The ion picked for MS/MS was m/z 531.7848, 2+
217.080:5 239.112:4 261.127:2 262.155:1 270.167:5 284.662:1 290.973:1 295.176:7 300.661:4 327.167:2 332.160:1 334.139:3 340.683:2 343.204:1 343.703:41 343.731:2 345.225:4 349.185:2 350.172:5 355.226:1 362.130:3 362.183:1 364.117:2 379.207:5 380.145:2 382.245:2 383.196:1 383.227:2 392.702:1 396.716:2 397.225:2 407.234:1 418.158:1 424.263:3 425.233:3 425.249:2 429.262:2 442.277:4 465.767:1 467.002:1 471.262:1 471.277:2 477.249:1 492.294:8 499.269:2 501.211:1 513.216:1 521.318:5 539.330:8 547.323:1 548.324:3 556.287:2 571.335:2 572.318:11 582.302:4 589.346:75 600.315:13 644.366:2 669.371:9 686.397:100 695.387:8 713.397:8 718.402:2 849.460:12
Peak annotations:
350.172: y3 +PFS
499.269: b4
600.315: b5 +T
300.661: b5^2
713.397: b6 +I
332.160: y3-H2O
392.702: y7-H2O^2
582.302: b5-H2O
695.387: b6-H2O
572.318: a5
Putative peptide: FITHTIPFS
Posterior probability: 45%
Close rivals: -
Neutral mass: 1061.555 Da

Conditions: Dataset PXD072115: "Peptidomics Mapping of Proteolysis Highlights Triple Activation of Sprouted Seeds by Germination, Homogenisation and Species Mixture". The peptides were measured on timsTOF Pro.